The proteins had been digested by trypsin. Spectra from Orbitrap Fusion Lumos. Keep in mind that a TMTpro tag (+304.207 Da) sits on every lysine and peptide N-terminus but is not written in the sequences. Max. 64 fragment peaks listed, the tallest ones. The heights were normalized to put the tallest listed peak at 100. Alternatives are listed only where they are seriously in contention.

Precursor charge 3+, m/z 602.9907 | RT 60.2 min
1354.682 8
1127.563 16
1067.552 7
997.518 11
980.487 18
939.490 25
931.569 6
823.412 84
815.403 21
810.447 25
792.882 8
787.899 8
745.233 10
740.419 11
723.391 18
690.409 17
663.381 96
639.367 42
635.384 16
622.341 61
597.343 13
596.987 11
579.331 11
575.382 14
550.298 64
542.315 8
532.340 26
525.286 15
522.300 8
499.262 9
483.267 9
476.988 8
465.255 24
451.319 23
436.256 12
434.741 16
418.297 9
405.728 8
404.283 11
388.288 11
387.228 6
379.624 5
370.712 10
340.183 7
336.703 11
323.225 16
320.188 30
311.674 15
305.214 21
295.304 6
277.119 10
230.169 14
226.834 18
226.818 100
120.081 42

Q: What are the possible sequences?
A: MNIFEQTPPNRR (confidence 0.99)

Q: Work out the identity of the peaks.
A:
ion	m/z
imm(F)	120.081
int FE	277.119
tag ion	305.214
y5-NH3²⁺	311.674
y5²⁺	320.188
y6²⁺	370.712
y7²⁺	434.741
b1	436.256
int PPNR	465.255
y8²⁺	499.262
a2	522.300
y4-NH3	525.286
y4	542.315
b2	550.298
p-H2O³⁺	596.987
y5-NH3	622.341
a3	635.384
y5	639.367
b3	663.381
y6-NH3	723.391
y6	740.419
b4	810.447
b5	939.490
y8-NH3	980.487
y8	997.518
b6	1067.552
y9-NH3	1127.563
y11-NH3	1354.682

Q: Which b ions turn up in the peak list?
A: b1, b2, b3, b4, b5 and b6.

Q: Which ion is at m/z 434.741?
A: What appears at m/z 434.741 is y7²⁺, namely the last 7 residues (QTPPNRR), charge 2+.

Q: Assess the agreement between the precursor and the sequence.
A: m/z calculated: 602.9917. Resulting error: -1.6 ppm.

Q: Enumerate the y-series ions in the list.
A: y4, y5, y6, y7 and y8.